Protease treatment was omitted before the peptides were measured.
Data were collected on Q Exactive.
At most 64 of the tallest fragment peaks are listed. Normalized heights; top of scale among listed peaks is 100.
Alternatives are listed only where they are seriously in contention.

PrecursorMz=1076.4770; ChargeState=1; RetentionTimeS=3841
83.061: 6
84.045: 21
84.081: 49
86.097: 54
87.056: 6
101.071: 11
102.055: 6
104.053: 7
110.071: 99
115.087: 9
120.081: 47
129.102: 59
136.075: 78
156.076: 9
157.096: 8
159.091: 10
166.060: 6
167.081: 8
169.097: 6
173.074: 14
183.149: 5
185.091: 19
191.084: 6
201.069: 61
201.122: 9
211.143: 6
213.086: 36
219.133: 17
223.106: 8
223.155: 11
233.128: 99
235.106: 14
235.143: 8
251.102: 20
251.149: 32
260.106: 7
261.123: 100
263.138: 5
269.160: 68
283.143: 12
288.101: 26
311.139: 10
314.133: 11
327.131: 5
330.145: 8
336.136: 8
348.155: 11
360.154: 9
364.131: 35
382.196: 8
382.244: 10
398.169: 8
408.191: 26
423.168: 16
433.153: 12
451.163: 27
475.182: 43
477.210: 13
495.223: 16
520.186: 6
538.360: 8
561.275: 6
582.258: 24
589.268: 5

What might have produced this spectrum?
PYFSPCYSI
Conf.: 98%
Could also be: -

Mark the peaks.
m/z 219.133: y2 +SI
m/z 382.196: y3 +Y
m/z 582.258: y5 +PC
m/z 261.123: b2 +PY
m/z 408.191: b3 +F
m/z 495.223: b4 +S
m/z 201.122: y2-18
m/z 477.210: b4-18
m/z 233.128: a2
m/z 288.101: internal-SPC
m/z 364.131: internal-PCY
m/z 398.169: internal-YFS
m/z 451.163: internal-SPCY
m/z 86.097: imm. L/I
m/z 120.081: imm. F
m/z 136.075: imm. Y

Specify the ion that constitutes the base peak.
m/z 261.123 = b2; the first 2 residues (PY), charge 1+.

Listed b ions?
b2, b3 and b4.

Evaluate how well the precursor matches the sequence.
The calculated m/z comes out at 1076.4757, for an error of +1.2 ppm.